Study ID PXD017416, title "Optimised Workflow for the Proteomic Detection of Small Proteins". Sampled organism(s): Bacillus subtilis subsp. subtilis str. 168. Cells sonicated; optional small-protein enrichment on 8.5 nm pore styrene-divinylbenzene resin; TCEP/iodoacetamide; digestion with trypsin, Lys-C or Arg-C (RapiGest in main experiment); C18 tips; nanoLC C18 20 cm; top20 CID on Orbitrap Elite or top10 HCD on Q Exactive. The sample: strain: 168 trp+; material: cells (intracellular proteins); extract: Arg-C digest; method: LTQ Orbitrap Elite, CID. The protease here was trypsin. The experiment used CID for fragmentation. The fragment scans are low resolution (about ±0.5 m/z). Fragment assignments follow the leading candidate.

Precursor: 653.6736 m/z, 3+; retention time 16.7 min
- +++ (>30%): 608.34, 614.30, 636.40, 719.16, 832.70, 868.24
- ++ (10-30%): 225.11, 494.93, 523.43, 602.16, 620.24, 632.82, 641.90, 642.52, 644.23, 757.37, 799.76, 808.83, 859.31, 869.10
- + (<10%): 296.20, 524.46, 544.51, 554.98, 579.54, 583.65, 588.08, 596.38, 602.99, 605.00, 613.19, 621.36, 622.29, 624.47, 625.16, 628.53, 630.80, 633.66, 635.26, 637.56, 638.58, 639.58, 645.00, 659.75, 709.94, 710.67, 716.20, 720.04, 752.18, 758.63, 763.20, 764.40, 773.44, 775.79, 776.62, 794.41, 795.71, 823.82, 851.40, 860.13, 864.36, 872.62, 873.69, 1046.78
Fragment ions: 868.24 [y17²⁺], 614.30 [b18³⁺], 719.16 [y14²⁺], 832.70 [y16²⁺], 602.16 [b12²⁺ or y6-H2O], 494.93 [b10²⁺], 225.11 [b2], 523.43 [b5], 757.37 [y7], 620.24 [y6], 872.62 [y8], 775.79 [y15²⁺], 296.20 [b3], 794.41 [b8], 544.51 [b11²⁺], 873.69 [y8 M+1], 554.98 [y10²⁺], 851.40 [b9]
Putative peptide: SHANIGTIGHVDHGKTTLT
Chance of being right: 99%
Alternative assignments: nothing close
Mods: none
Calculated monoisotopic mass: 1957.9970 Da
Intensity explained: 49%
Cleavages seen: 11 of 18
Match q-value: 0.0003
Protein's organism: Bacillus subtilis
Order taken from the database: S1-H2, G6-I8, G14-L18